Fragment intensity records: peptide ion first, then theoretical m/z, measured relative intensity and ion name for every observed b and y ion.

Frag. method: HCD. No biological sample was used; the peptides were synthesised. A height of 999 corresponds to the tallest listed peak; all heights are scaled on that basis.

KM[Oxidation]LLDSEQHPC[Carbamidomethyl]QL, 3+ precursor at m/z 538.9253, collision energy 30
'132.102': 661 (y1), '195.114': 20 (b3++), '260.160': 60 (y2)
'276.138': 90 (b2), '309.170': 86 (b5++), '352.686': 52 (b6++)
'389.222': 283 (b3), '417.207': 38 (b7++), '502.306': 311 (b4)
'517.244': 49 (y4), '549.766': 297 (b9++), '598.292': 56 (b10++)
'617.333': 470 (b5), '678.308': 999 (b11++), '704.365': 233 (b6)
'742.337': 841 (b12++), '833.407': 121 (b7), '961.466': 106 (b8)
'1098.525': 175 (b9)

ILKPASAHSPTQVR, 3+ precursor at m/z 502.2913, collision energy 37
'175.119': 254 (y1), '227.175': 101 (b2), '274.187': 29 (y2)
'300.677': 78 (y5++), '344.193': 38 (y6++), '355.270': 19 (b3)
'402.246': 52 (y3), '412.722': 158 (y7++), '448.241': 29 (y8++)
'491.757': 201 (y9++), '503.294': 96 (y4), '527.275': 188 (y10++)
'575.802': 882 (y11++), '600.346': 952 (y5), '639.849': 210 (y12++)
'681.429': 55 (b7), '687.378': 999 (y6), '696.391': 20 (y13++)
'824.437': 455 (y7), '895.474': 138 (y8), '982.506': 227 (y9)
'1053.544': 155 (y10), '1150.596': 161 (y11)

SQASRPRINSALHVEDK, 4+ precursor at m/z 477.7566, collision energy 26
'147.113': 236 (y1), '216.098': 55 (b2), '245.629': 18 (y4++)
'262.140': 219 (y2), '314.158': 232 (y5++), '314.164': 232 (b6++)
'366.532': 21 (b10+++), '370.701': 42 (y6++), '391.182': 87 (y3)
'392.215': 24 (b7++), '460.253': 34 (y12+++), '473.592': 539 (b13+++)
'490.251': 334 (y4), '506.615': 116 (b14+++), '530.268': 28 (b5)
'541.297': 22 (y14+++), '549.294': 136 (b10++), '549.629': 416 (b15+++)
'564.976': 108 (y15+++), '584.813': 428 (b11++), '587.971': 999 (b16+++)
'607.662': 23 (y16+++), '627.310': 156 (y5), '641.349': 935 (y11++)
'641.355': 935 (b12++), '709.884': 256 (b13++), '740.394': 24 (y6)
'759.418': 15 (b14++)